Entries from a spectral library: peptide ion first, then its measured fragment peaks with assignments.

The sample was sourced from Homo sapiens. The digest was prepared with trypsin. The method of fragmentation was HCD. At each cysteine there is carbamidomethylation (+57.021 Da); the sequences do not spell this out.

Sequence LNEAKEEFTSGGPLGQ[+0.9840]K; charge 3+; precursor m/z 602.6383
- 101.072  64
- 102.055  190 [imm. E]
- 110.072  183
- 116.052  65
- 120.081  999 [imm. F]
- 127.050  94 [int(SG-H2O)]
- 129.103  761 [y1-H2O+]
- 130.086  147 [y1-NH3+]
- 136.076  318
- 137.116  61
- 145.061  155 [int(SG)]
- 147.113  283 [y1+]
- 157.134  63
- 171.113  95 [int(LG)]
- 171.149  95
- 175.119  155
- 183.113  163
- 185.128  65
- 187.108  63
- 199.180  60
- 200.139  69 [a2+]
- 201.124  75
- 211.108  193 [b2-NH3+]
- 215.139  56
- 221.128  72
- 228.134  157 [b2+]
- 243.134  56
- 272.124  55
- 333.177  178 [y3+]
- 354.958  74
- 357.176  63 [b3+]
- 427.256  165
- 436.218  57
- 452.711  67
- 453.214  70
- 459.255  61
- 464.214  80
- 543.314  190 [y5+]
- 557.761  67
- 580.296  57
- 580.344  163
- 600.336  155 [y6+]
- 604.357  298
- 657.305  79
- 657.357  537 [y7+]
- 706.887  204
- 707.346  70
- 710.983  80
- 713.311  56
- 725.363  84 [y14++]
- 733.332  59
- 738.843  66
- 744.388  750 [y8+]
- 781.381  70
- 789.885  238 [y15++]
- 814.387  70 [b7+]
- 845.437  347 [y9+]
- 846.911  72 [y16++]
- 847.409  222
- 884.471  252
- 904.413  165
- 907.432  66
- 961.464  87 [b8+]
- 992.940  67
Chance of being right: 0.99